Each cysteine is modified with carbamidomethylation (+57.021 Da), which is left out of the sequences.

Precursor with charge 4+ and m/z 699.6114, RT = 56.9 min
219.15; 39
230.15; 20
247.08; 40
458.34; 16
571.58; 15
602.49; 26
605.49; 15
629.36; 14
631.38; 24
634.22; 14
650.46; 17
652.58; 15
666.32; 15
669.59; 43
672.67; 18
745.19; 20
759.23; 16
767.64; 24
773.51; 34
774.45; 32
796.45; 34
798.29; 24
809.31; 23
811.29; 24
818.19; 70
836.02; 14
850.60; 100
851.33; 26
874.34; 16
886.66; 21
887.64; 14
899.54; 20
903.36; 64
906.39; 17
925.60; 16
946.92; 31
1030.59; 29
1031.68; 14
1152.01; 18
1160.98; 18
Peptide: VFTQEADLSGITDDHKLEVSQVVHK
Estimated confidence: confident, 99%
Lower-ranked matches: -
Calculated monoisotopic mass: 2794.4137 Da
Error: +1.0 ppm
Bonds covered: 12 of 24
Source protein: Serpin domain-containing protein (JEQ12_008023, A0A835ZX46)
Protein positions: 318-342
Organism: Ovis aries
Residues whose order the peaks leave open: T3-Q4, A6-L8, H15-L17, V19-K25
Assignments: {"850.60": "y23^3", "818.19": "y14^2", "903.36": "y16^2", "247.08": "b2", "219.15": "a2", "796.45": "y7", "946.92": "y17^2", "1030.59": "b10-18", "602.49": "y16^3", "767.64": "y13^2", "899.54": "y24^3", "1160.98": "y21^2", "458.34": "b4-18", "874.34": "y15^2", "925.60": "y8", "652.58": "y11^2", "605.49": "b5", "1031.68": "b10-18 isotope"}

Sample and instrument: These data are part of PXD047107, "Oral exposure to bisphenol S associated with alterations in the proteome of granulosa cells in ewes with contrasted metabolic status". The origin of the sample is Ovis aries. Sample details: strain: Ile-de-France; material: granulosa cells from preovulatory follicles; fraction: gel band 2. Proteins were proteolysed with trypsin. For these measurements the instrument was LTQ Orbitrap Velos. Fragment masses are of low resolution, good to about 0.5 m/z.